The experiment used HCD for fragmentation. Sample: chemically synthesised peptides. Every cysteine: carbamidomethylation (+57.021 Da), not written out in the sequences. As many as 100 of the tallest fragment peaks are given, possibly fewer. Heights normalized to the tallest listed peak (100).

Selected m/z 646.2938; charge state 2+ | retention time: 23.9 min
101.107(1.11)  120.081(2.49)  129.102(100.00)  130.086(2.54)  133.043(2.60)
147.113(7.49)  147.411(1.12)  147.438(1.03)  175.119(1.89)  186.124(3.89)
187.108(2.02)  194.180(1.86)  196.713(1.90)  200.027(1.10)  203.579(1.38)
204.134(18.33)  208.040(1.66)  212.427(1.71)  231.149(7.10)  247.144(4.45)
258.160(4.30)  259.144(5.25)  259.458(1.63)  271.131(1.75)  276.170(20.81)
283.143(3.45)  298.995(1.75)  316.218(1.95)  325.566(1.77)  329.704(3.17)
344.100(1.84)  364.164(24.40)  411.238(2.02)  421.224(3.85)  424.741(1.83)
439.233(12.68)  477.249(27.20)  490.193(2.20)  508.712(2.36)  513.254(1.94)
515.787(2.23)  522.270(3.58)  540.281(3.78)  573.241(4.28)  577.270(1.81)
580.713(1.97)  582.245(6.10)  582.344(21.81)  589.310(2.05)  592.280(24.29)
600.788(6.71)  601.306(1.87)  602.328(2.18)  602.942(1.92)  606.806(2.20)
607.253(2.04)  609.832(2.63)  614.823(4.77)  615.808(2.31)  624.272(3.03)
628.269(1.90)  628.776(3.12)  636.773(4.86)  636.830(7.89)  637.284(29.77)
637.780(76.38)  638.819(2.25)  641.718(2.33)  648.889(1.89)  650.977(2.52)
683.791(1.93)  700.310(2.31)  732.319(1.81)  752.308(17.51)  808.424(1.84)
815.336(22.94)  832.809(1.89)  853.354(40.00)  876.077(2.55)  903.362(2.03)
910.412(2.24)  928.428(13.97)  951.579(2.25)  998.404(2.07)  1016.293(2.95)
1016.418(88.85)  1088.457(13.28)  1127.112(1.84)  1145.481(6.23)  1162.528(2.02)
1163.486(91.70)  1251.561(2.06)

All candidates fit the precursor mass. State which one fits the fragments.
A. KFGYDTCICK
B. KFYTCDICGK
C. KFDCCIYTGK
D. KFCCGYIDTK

B, peptide KFYTCDICGK.

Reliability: 99%
Explained peaks: 147.113 -> y_1 | 204.134 -> y_2 | 364.164 -> y_3 | 477.249 -> y_4 | 592.280 -> y_5 | 752.308 -> y_6 | 853.354 -> y_7 | 1016.418 -> y_8 | 508.712 -> y_8++ | 1163.486 -> y_9 | 582.245 -> y_9++ | 276.170 -> b_2 | 439.233 -> b_3 | 540.281 -> b_4 | 700.310 -> b_5 | 815.336 -> b_6 | 928.428 -> b_7 | 1088.457 -> b_8 | 1145.481 -> b_9 | 573.241 -> b_9++ | 129.102 -> y_1-H2O | 130.086 -> y_1-NH3 | 186.124 -> y_2-H2O | 187.108 -> y_2-NH3 | 998.404 -> y_8-H2O | 258.160 -> b_2-H2O | 259.144 -> b_2-NH3 | 421.224 -> b_3-H2O | 522.270 -> b_4-H2O | 910.412 -> b_7-H2O | 101.107 -> a_1 | 411.238 -> a_3 | 637.284 -> precursor-H2O++ | 637.780 -> precursor-NH3++ | 490.193 -> int TCDI | 120.081 -> imm(F) | 133.043 -> imm(C(cam))